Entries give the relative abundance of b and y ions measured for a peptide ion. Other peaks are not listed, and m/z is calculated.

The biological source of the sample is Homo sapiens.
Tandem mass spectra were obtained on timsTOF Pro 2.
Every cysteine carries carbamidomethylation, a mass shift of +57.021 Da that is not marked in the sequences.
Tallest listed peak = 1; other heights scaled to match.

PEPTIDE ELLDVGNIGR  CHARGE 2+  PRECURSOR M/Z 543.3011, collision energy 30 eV
```
mz: 232.14, int: 0.26 (y2)
mz: 243.13, int: 0.26 (b2)
mz: 345.22, int: 0.19 (y3)
mz: 459.27, int: 0.27 (y4)
mz: 471.24, int: 0.39 (b4)
mz: 516.29, int: 0.93 (y5)
mz: 570.31, int: 0.10 (b5)
mz: 615.36, int: 0.47 (y6)
mz: 730.38, int: 0.91 (y7)
mz: 843.47, int: 1.00 (y8)
mz: 854.46, int: 0.10 (b8)
mz: 956.55, int: 0.13 (y9)
```

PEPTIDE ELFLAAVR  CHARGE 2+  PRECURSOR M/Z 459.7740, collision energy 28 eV
```
mz: 243.13, int: 0.26 (b2)
mz: 274.19, int: 0.18 (y2)
mz: 345.22, int: 0.24 (y3)
mz: 416.26, int: 1.00 (y4)
mz: 529.35, int: 0.69 (y5)
mz: 676.41, int: 0.67 (y6)
mz: 789.50, int: 0.12 (y7)
```

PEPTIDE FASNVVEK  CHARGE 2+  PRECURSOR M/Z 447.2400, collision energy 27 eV
```
mz: 219.11, int: 0.07 (b2)
mz: 276.16, int: 0.11 (y2)
mz: 375.22, int: 0.08 (y3)
mz: 420.19, int: 0.08 (b4)
mz: 474.29, int: 0.08 (y4)
mz: 519.26, int: 0.05 (b5)
mz: 588.34, int: 0.10 (y5)
mz: 618.32, int: 0.06 (b6)
mz: 675.37, int: 1.00 (y6)
mz: 746.40, int: 0.67 (y7)
mz: 747.37, int: 0.04 (b7)
```

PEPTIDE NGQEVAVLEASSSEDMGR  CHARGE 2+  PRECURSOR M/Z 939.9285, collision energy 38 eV
```
mz: 429.17, int: 0.73 (b4)
mz: 478.21, int: 0.81 (y4)
mz: 528.24, int: 0.59 (b5)
mz: 599.28, int: 0.72 (b6)
mz: 607.25, int: 0.38 (y5)
mz: 694.28, int: 0.80 (y6)
mz: 698.35, int: 0.89 (b7)
mz: 781.31, int: 0.75 (y7)
mz: 811.43, int: 0.84 (b8)
mz: 868.35, int: 0.91 (y8)
mz: 939.38, int: 1.00 (y9)
mz: 940.47, int: 0.70 (b9)
mz: 1011.51, int: 0.94 (b10)
mz: 1068.43, int: 0.58 (y10)
mz: 1098.54, int: 0.55 (b11)
mz: 1181.51, int: 0.55 (y11)
mz: 1280.58, int: 0.39 (y12)
mz: 1351.62, int: 0.19 (y13)
mz: 1450.68, int: 0.62 (y14)
```

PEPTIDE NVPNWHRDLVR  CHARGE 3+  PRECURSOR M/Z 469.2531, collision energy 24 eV
```
mz: 214.12, int: 0.16 (b2)
mz: 274.19, int: 0.17 (y2)
mz: 425.21, int: 0.04 (b4)
mz: 491.27, int: 0.43 (y7^2)
mz: 548.29, int: 0.22 (y8^2)
mz: 596.82, int: 1.00 (y9^2)
mz: 611.29, int: 0.20 (b5)
mz: 646.35, int: 0.29 (y10^2)
```

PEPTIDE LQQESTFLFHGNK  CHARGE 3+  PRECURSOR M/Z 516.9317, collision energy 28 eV
```
mz: 242.15, int: 0.52 (b2)
mz: 261.16, int: 0.16 (y2)
mz: 301.66, int: 0.86 (y5^2)
mz: 318.18, int: 0.63 (y3)
mz: 358.20, int: 0.67 (y6^2)
mz: 370.21, int: 0.43 (b3)
mz: 431.73, int: 0.44 (y7^2)
mz: 455.24, int: 0.35 (y4)
mz: 482.26, int: 0.49 (y8^2)
mz: 499.25, int: 0.38 (b4)
mz: 525.77, int: 0.74 (y9^2)
mz: 586.28, int: 0.24 (b5)
mz: 590.29, int: 0.56 (y10^2)
mz: 602.30, int: 0.87 (y5)
mz: 654.32, int: 0.61 (y11^2)
mz: 687.33, int: 0.70 (b6)
mz: 701.84, int: 0.42 (b12^2)
mz: 715.39, int: 0.99 (y6)
mz: 718.35, int: 0.19 (y12^2)
mz: 862.46, int: 1.00 (y7)
mz: 947.48, int: 0.56 (b8)
mz: 963.50, int: 0.26 (y8)
mz: 1050.54, int: 0.45 (y9)
mz: 1179.58, int: 0.16 (y10)
```

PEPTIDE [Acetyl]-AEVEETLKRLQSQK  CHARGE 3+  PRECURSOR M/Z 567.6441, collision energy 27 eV
```
mz: 243.10, int: 0.32 (b2)
mz: 342.17, int: 0.12 (b3)
mz: 362.20, int: 0.32 (y3)
mz: 444.27, int: 0.29 (y7^2)
mz: 600.25, int: 0.66 (b5)
mz: 603.35, int: 0.14 (y5)
mz: 606.34, int: 0.46 (b10^2)
mz: 615.86, int: 0.58 (y10^2)
mz: 680.38, int: 1.00 (y11^2)
mz: 729.92, int: 0.68 (y12^2)
mz: 759.45, int: 0.14 (y6)
mz: 777.91, int: 0.24 (b13^2)
mz: 794.44, int: 0.44 (y13^2)
mz: 887.54, int: 0.25 (y7)
mz: 1000.63, int: 0.15 (y8)
mz: 1230.72, int: 0.24 (y10)
```

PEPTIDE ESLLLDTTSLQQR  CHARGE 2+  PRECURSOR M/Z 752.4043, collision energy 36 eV
```
mz: 303.18, int: 0.24 (y2)
mz: 330.17, int: 0.44 (b3)
mz: 431.24, int: 0.55 (y3)
mz: 443.25, int: 0.84 (b4)
mz: 544.32, int: 0.21 (y4)
mz: 556.33, int: 0.39 (b5)
mz: 631.35, int: 0.44 (y5)
mz: 671.36, int: 0.25 (b6)
mz: 732.40, int: 0.75 (y6)
mz: 772.41, int: 0.17 (b7)
mz: 833.45, int: 0.36 (y7)
mz: 873.46, int: 0.23 (b8)
mz: 948.47, int: 0.59 (y8)
mz: 960.49, int: 0.27 (b9)
mz: 1061.56, int: 1.00 (y9)
mz: 1174.64, int: 0.22 (y10)
mz: 1287.73, int: 0.12 (y11)
```

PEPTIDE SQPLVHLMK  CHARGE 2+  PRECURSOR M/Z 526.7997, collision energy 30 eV
```
mz: 216.10, int: 0.10 (b2)
mz: 391.24, int: 0.21 (y3)
mz: 426.23, int: 0.24 (b4)
mz: 525.30, int: 0.06 (b5)
mz: 528.30, int: 0.21 (y4)
mz: 627.36, int: 0.20 (y5)
mz: 662.36, int: 0.07 (b6)
mz: 740.45, int: 0.17 (y6)
mz: 837.50, int: 1.00 (y7)
mz: 906.49, int: 0.06 (b8)
```

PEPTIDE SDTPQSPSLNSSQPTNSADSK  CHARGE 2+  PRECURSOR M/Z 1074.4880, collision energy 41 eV
```
mz: 420.21, int: 0.70 (y4)
mz: 507.24, int: 0.39 (y5)
mz: 616.26, int: 0.89 (b6)
mz: 722.33, int: 0.26 (y7)
mz: 819.38, int: 0.60 (y8)
mz: 913.43, int: 1.00 (b9)
mz: 1034.47, int: 0.51 (y10)
mz: 1114.50, int: 0.60 (b11)
mz: 1532.72, int: 0.36 (y15)
```

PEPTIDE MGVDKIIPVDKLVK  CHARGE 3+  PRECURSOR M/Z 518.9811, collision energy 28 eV
```
mz: 266.13, int: 0.33 (b5^2)
mz: 322.68, int: 0.38 (b6^2)
mz: 359.27, int: 0.12 (y3)
mz: 399.76, int: 0.26 (y7^2)
mz: 403.16, int: 0.35 (b4)
mz: 456.30, int: 0.31 (y8^2)
mz: 487.36, int: 0.20 (y4)
mz: 531.26, int: 0.27 (b5)
mz: 576.89, int: 0.25 (y10^2)
mz: 602.39, int: 0.33 (y5)
mz: 634.40, int: 0.27 (y11^2)
mz: 644.34, int: 0.64 (b6)
mz: 655.38, int: 0.09 (b12^2)
mz: 683.94, int: 0.35 (y12^2)
mz: 701.46, int: 0.21 (y6)
mz: 712.45, int: 0.71 (y13^2)
mz: 757.43, int: 0.43 (b7)
mz: 798.51, int: 1.00 (y7)
mz: 854.48, int: 0.10 (b8)
mz: 911.59, int: 0.08 (y8)
mz: 953.55, int: 0.18 (b9)
mz: 1024.68, int: 0.48 (y9)
mz: 1068.58, int: 0.08 (b10)
```

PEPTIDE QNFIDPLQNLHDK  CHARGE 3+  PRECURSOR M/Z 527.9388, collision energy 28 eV
```
mz: 243.11, int: 0.32 (b2)
mz: 262.14, int: 0.27 (y2)
mz: 313.67, int: 0.28 (y5^2)
mz: 390.18, int: 0.17 (b3)
mz: 399.20, int: 0.10 (y3)
mz: 434.24, int: 0.43 (y7^2)
mz: 482.76, int: 0.74 (y8^2)
mz: 503.26, int: 0.36 (b4)
mz: 512.28, int: 0.42 (y4)
mz: 540.28, int: 0.55 (y9^2)
mz: 596.82, int: 0.28 (y10^2)
mz: 618.29, int: 0.52 (b5)
mz: 626.33, int: 0.51 (y5)
mz: 670.35, int: 0.36 (y11^2)
mz: 715.34, int: 0.16 (b6)
mz: 727.38, int: 0.20 (y12^2)
mz: 754.38, int: 1.00 (y6)
mz: 828.43, int: 0.04 (b7)
mz: 867.47, int: 0.34 (y7)
mz: 964.52, int: 0.19 (y8)
mz: 1079.55, int: 0.09 (y9)
mz: 1192.63, int: 0.16 (y10)
```

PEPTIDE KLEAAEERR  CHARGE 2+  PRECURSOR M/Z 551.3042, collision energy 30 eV
```
mz: 331.22, int: 0.88 (y2)
mz: 460.26, int: 0.59 (y3)
mz: 589.31, int: 0.21 (y4)
mz: 642.35, int: 1.00 (b6)
mz: 660.34, int: 0.24 (y5)
mz: 731.38, int: 0.29 (y6)
mz: 771.39, int: 0.26 (b7)
mz: 860.42, int: 0.30 (y7)
mz: 927.49, int: 0.62 (b8)
mz: 973.51, int: 0.27 (y8)
```

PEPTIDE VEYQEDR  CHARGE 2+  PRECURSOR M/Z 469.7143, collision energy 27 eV
```
mz: 229.12, int: 0.02 (b2)
mz: 290.15, int: 0.08 (y2)
mz: 419.19, int: 0.39 (y3)
mz: 520.24, int: 0.12 (b4)
mz: 547.25, int: 0.23 (y4)
mz: 710.31, int: 1.00 (y5)
mz: 839.35, int: 0.31 (y6)
```